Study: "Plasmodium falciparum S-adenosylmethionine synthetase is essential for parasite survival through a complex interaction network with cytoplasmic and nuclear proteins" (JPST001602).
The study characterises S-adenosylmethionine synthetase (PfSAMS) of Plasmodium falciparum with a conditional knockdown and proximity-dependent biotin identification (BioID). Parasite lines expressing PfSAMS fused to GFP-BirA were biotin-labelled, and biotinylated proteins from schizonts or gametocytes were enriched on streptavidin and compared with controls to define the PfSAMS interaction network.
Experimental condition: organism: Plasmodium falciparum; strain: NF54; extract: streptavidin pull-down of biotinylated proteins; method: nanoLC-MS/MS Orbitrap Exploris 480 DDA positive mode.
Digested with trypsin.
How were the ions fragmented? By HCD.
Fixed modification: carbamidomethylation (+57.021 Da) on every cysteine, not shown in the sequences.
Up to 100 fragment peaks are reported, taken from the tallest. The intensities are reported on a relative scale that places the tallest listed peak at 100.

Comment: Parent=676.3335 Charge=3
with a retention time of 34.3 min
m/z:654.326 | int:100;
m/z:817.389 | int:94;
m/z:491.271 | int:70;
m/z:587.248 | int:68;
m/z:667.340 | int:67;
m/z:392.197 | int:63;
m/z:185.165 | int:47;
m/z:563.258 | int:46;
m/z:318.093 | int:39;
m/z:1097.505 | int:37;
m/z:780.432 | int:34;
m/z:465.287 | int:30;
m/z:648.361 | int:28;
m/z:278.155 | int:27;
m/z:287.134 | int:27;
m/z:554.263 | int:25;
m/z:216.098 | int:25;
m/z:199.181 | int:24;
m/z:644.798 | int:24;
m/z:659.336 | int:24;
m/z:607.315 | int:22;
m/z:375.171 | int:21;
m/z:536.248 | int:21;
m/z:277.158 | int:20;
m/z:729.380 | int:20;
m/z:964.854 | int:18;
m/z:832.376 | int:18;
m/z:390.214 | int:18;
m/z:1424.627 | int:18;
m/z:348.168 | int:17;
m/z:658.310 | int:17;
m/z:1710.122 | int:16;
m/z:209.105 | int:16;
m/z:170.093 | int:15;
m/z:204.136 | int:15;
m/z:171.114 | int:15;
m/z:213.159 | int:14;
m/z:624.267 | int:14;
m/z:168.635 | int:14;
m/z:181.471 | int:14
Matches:
* FDKYIISDDLYYVNMK 0.99
Modifications: none; Formula: C95H139N19O28S; Explained intensity: 48%; Backbone bonds with an ion: 9 of 15; Measured neutral mass: 2025.979 Da; Stretches of unproven order: F1-Y4, S7-D9, M15-K16
Peaks accounted for: 278.155 [y2], 392.197 [y3], 491.271 [y4], 654.326 [y5], 817.389 [y6], 554.263 [b4], 667.340 [b5], 780.432 [b6], 1097.505 [b9], 375.171 [y3-NH3], 536.248 [b4-H2O], 318.093 [internal SDD]